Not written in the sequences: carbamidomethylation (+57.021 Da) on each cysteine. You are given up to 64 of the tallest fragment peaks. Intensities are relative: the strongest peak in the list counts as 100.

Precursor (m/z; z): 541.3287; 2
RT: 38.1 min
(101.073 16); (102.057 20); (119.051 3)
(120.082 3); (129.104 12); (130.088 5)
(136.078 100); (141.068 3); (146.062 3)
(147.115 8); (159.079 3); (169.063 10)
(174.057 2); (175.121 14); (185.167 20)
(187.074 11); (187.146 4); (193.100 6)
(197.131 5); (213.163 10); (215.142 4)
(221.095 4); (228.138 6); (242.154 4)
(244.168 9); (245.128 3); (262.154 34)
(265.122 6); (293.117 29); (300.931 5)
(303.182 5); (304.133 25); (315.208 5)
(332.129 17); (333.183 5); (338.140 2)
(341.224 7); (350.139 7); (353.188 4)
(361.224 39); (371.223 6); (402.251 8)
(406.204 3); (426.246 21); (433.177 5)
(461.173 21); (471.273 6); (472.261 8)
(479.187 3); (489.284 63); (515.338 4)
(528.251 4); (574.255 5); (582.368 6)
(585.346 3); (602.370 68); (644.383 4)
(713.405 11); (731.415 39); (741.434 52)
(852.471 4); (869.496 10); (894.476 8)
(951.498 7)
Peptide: IVQPEIVQR 0.99
Mods: none | Formula: C48H84N14O14 | Mass error: +12.7 ppm | Explained intensity: 24% | Bond coverage: 7 of 8 | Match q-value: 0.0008 | Organism: Carnobacterium maltaromaticum | Neutral mass: 1080.643 Da
Annotation: y1+ = 175.121, y2+ = 303.182, y3+ = 402.251, y4+ = 515.338, y5+ = 644.383, y6+ = 741.434, y6++ = 371.223, y7+ = 869.496, b2+ = 213.163, b3+ = 341.224, y7-NH3+ = 852.471, y7-H2O++ = 426.246, a2+ = 185.167, imm(Q) = 101.073, imm(E) = 102.057

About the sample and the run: Recorded for this sample: material: bacterial cells; medium: meat simulation medium; time: exponential growth phase. The digest was prepared with trypsin. Fragmentation: HCD; instrument: Q Exactive HF-X.